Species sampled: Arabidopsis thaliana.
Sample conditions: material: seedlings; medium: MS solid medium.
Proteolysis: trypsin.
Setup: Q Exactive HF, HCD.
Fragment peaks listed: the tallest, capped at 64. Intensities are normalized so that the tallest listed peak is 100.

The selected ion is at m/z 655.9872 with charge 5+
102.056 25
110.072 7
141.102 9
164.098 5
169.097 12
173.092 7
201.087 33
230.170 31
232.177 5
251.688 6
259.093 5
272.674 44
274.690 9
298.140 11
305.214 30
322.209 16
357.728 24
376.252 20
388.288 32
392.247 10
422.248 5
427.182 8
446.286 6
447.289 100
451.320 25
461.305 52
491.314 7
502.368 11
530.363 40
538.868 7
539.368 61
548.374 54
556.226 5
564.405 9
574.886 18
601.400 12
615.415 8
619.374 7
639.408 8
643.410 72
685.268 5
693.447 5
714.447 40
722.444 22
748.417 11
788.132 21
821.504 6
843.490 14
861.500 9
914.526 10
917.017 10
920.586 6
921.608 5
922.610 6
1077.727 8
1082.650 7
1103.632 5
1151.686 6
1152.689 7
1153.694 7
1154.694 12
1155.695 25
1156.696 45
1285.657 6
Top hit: [TMTpro]-AAPVAEAPK[TMTpro]PAEEEEAPK[TMTpro]PK[TMTpro] [almost certain]
Formula: C123[13C]28H247N27[15N]8O43
Explained intensity: 61%
Bond coverage: 12 of 19
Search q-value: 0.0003
Neutral mass: 3274.900 Da
Residues whose order the peaks leave open: P3-V4, P8-K9, P10-E14, P17-K18
Identified fragments:
447.289 → b2
643.410 → b4
539.368 → y4++
548.374 → y2
530.363 → y2-H2O
714.447 → b5
201.087 → internal-AE
305.214 → whole tag
451.320 → y1
102.056 → imm E
722.444 → b9++
788.132 → y13+++
376.252 → b1
574.886 → y5++
843.490 → b6
601.400 → internal-APK[TMTpro]
169.097 → internal-AP
298.140 → internal-EAP
914.526 → b7
917.017 → y11++
274.690 → y2++
141.102 → internal-AP-CO
1077.727 → y4
639.408 → y6++
615.415 → a4
427.182 → internal-PAEE
173.092 → internal-AE-CO
556.226 → internal-PAEEE
259.093 → internal-EE
685.268 → internal-PAEEEE